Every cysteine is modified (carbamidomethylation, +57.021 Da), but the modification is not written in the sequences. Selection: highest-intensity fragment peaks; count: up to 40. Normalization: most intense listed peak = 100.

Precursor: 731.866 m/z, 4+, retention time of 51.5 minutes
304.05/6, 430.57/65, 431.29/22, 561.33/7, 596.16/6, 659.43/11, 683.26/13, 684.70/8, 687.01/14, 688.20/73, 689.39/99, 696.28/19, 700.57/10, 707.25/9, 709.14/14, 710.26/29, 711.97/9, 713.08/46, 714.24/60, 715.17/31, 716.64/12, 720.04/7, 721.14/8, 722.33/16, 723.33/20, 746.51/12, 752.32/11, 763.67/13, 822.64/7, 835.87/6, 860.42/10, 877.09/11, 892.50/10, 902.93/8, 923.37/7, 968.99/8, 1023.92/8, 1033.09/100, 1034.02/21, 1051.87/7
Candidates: {"RPTTPAPTPTTPPQPPDPSQPPPGPMQH": 0.90}
Chemical formula: C129H198N36O40S
Intensity explained: 28%
Cleavages seen: 6 of 27
Protein match: E3 ubiquitin-protein ligase PPP1R11 (Ppp1r11, Q8K1L5)
Organism: Mus musculus
Identified fragments: y8^2 = 430.57, b11^2 = 561.33, b14^2 = 722.33, b8 = 822.64, y8 = 860.42, b17^2 = 877.09, b19^2 = 968.99, b20-H2O^2 = 1023.92, b20^2 = 1033.09, y20^2 = 1051.87

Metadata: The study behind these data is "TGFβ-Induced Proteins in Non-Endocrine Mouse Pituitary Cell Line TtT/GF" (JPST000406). Organism of origin: Mus musculus. Experimental condition: strain: TtT/GF; material: cultured cells; silac mix: vehicle (light) and TGFβ (heavy); fraction: fraction 16. The proteins underwent trypsin digestion. The spectra were recorded on LTQ Orbitrap. The fragment scans are low resolution (about ±0.5 m/z).